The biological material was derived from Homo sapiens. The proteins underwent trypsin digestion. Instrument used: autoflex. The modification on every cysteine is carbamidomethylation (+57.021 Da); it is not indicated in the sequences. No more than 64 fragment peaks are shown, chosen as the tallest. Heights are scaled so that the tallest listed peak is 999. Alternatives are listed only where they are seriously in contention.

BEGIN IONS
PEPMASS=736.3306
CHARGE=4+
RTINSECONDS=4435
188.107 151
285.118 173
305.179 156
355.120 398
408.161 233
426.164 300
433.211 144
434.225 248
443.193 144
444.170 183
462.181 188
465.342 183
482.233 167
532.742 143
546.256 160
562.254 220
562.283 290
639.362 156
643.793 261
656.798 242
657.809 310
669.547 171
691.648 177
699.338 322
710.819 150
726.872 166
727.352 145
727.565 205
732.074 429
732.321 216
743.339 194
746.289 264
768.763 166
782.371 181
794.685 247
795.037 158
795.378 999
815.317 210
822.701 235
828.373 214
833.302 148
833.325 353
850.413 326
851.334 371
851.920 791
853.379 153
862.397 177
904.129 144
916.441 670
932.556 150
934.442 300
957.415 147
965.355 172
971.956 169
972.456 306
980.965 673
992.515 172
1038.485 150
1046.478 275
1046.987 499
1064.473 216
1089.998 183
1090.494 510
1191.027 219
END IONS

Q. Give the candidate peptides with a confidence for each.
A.
  QSSSATDSSMEEIFQHLMAYHQEASK (prob. 0.99)

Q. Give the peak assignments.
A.
b3-H2O: 285.118
y3: 305.179
y4: 434.225
b5-H2O: 443.193
b5-NH3: 444.170
y9++: 532.742
b6: 562.254
y5: 562.283
y11++: 657.809
y6: 699.338
prec-NH3++++: 732.074
prec-NH3++++ isotope: 732.321
b8-H2O: 746.289
y13++: 795.378
b9-H2O: 833.325
b9: 851.334
y14++: 851.920
y7: 862.397
y15++: 916.441
b10-NH3: 965.355
y16-H2O++: 971.956
y16-NH3++: 972.456
y16++: 980.965
y17++: 1046.478
y17++ isotope: 1046.987
y9: 1064.473
y18++: 1089.998
b21++: 1191.027

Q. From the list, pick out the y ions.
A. y3, y4, y5, y6, y7, y9, y11, y13, y14, y15, y16, y17 and y18.

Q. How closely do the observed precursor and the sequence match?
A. Calculated m/z 736.3287 implies an error of +2.5 ppm.

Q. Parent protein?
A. Interferon-induced GTP-binding protein Mx1 (MX1, P20591), residues 565 to 590.

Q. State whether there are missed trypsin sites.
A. The peptide contains none.